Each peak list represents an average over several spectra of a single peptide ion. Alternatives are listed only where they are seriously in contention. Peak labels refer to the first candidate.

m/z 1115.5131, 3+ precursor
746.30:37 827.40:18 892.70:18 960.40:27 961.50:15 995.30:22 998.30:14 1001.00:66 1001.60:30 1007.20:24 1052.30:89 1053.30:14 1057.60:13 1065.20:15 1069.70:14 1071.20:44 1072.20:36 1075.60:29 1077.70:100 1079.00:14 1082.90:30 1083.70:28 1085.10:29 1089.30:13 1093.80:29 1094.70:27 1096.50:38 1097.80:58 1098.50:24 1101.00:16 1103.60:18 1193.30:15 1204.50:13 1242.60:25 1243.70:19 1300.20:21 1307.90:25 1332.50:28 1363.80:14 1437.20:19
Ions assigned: 746.30 (y6), 960.40 (y8), 1075.60 (y9), 1204.50 (y10), 1332.50 (y11), 1052.30 (y18^2), 1001.00 (y26^3), 827.40 (b8), 1242.60 (b12), 1007.20 (b19^2), 1071.20 (b20^2), 1193.30 (b22^2), 1300.20 (b24^2), 1057.60 (b29^3 or y9-H2O), 961.50 (y8+i)
Peptide: DGGDKKEPTQADGEDQILDKEDTLPEEESR
Estimated confidence: 90%
Molecular formula: C136H218N38O60
Explained intensity: 41%
Bonds covered: 8 of 29

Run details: Species sampled: Rattus norvegicus. Note that fragmentation was by CID. Fragment m/z values are accurate only to about 0.5.